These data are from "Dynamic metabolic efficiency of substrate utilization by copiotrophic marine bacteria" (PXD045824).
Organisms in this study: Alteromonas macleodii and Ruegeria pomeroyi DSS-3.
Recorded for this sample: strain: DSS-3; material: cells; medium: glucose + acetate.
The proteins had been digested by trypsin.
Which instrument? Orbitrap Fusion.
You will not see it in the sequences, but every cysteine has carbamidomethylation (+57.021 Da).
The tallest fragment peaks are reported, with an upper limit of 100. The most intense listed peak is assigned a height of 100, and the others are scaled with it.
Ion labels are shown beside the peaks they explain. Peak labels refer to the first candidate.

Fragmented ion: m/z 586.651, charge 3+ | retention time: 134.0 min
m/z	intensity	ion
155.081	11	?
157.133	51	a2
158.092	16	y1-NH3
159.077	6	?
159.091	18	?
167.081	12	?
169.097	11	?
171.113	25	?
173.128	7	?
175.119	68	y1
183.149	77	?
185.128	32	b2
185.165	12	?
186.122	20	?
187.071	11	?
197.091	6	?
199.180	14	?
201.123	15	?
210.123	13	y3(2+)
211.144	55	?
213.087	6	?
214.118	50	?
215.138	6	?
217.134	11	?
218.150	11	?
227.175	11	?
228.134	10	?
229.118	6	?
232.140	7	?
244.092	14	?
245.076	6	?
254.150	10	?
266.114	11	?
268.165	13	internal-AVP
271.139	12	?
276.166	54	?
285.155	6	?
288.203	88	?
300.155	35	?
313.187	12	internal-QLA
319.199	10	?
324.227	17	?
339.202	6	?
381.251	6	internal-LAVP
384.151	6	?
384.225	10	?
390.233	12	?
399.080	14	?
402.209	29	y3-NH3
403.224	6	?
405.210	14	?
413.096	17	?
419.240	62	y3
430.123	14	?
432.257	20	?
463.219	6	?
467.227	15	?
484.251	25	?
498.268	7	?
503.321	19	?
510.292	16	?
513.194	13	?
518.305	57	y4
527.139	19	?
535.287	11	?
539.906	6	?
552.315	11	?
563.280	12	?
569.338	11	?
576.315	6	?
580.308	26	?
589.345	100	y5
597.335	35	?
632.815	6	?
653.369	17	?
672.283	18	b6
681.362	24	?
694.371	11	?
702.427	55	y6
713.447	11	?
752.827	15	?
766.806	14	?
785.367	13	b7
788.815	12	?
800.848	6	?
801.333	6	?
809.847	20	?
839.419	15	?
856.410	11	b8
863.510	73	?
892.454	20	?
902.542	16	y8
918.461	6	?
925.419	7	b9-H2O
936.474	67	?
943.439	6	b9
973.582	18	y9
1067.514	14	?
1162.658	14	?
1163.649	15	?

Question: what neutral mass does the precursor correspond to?
The expression (m/z − 1.00728) × 3 evaluates to 1756.931 Da.

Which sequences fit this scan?
ALEDDQLASLLAVPFR (near certain)

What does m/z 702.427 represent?
The peak at m/z 702.427 is assigned to y6, which represents the last 6 residues (LAVPFR), charge 1+.

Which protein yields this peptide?
ABC transporter, transmembrane ATP-binding protein, putative (SPO0574, Q5LVX1, Ruegeria pomeroyi), residues 682 to 697.